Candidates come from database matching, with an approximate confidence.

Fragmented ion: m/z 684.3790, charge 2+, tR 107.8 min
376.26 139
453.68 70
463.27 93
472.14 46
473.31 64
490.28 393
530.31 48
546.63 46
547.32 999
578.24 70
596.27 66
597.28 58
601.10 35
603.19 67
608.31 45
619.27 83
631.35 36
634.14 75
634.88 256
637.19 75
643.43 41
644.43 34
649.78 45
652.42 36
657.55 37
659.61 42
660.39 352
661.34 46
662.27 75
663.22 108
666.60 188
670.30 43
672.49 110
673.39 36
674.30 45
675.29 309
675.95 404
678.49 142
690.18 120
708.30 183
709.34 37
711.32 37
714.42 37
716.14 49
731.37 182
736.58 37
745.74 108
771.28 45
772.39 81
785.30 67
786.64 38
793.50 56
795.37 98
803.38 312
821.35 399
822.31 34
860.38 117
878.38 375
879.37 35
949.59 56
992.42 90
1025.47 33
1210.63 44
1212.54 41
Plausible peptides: {"SSIMAFAIGNK[TMT6plex]": "99%"}
Calculated monoisotopic mass: 1366.7482 Da; Cleavages seen: 6 of 10; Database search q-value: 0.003; Protein: Collagen alpha-3(VI) chain (COL6A3, P12111); Position in protein: 575-585; Stretches of unproven order: S1-M4, A5-F6
Marked peaks:
  376.26 y_1
  472.14 b_5-H2O
  473.31 y_2-NH3
  490.28 y_2
  530.31 y_3-NH3
  547.32 y_3
  619.27 b_6-H2O
  637.19 b_6
  643.43 y_4-NH3
  660.39 y_4
  661.34 y_4 M+1
  675.29 p-H2O^2
  690.18 b_7-H2O
  708.30 b_7
  709.34 b_7 M+1
  714.42 y_5-NH3
  731.37 y_5
  803.38 b_8-H2O
  821.35 b_8
  822.31 b_8 M+1
  860.38 b_9-H2O
  878.38 b_9 or y_6
  949.59 y_7
  992.42 b_10

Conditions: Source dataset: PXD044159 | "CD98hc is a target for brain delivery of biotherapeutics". Source organism: Homo sapiens. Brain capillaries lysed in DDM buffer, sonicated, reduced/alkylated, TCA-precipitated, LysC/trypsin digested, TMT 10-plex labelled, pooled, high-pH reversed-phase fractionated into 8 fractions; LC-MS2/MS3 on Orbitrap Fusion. Cleavage enzyme: trypsin. The measurements used Orbitrap Fusion as the mass spectrometer and CID for fragmentation. MS2 resolution: low (0.5 m/z tolerance).